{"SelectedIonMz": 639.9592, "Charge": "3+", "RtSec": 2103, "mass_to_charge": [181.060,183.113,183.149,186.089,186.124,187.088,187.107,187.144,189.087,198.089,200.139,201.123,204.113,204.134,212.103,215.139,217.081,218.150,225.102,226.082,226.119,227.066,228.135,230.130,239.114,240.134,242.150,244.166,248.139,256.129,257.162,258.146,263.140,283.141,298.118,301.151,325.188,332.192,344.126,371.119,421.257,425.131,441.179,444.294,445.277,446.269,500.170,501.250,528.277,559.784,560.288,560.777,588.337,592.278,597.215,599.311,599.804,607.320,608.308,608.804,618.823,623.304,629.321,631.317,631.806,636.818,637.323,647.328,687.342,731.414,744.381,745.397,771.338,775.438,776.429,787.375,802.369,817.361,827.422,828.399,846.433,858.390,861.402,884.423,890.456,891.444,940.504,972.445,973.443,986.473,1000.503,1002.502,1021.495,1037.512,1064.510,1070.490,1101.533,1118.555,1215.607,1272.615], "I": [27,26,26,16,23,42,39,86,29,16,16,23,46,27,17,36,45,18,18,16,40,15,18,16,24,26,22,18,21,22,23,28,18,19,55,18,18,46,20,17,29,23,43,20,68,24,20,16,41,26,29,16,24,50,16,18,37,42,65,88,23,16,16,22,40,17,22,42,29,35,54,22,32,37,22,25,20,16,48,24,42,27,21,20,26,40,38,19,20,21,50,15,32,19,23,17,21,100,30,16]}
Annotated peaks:
| m/z | ion |
|---|---|
| 332.192 | y3 +GQK |
| 445.277 | y4 +L |
| 647.328 | y6 +SD |
| 775.438 | y7 +K |
| 890.456 | y8 +D |
| 1021.495 | y9 +M |
| 1118.555 | y10 +P |
| 559.784 | y10^2+ |
| 1215.607 | y11 +P |
| 608.308 | y11^2+ |
| 1272.615 | y12 +G |
| 636.818 | y12^2+ |
| 687.342 | y13^2+ +T |
| 802.369 | y15^2+ +DD |
| 257.162 | y2-H2O |
| 258.146 | y2-NH3 |
| 629.321 | y6-H2O |
| 1101.533 | y10-NH3 |
| 599.311 | y11-H2O^2+ |
| 599.804 | y11-NH3^2+ |
| 298.118 | b2-NH3 |
| 256.129 | int(TGP) |
| 344.126 | int(PMD) |
| 441.179 | int(PPMD) |
| 560.288 | y10^2+ isotope |
| 608.804 | y11^2+ isotope |
| 637.323 | y12^2+ isotope |
Shortlist:
  WQDDTGPPMDKSDLGQK: high, 99%
Chemical formula: C81H124N22O30S
Calculated monoisotopic mass: 1916.8574 Da
Precursor mass error: -0.9 ppm
Share of listed intensity explained: 33%
Bonds covered: 11 of 16
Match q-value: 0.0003
From protein: Inactive rhomboid protein 2 (RHBDF2, Q6PJF5)
Organism: Homo sapiens

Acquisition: The specimen is from Homo sapiens. The enzyme used for digestion was trypsin. Acquisition details: instrument Q Exactive, fragmentation HCD.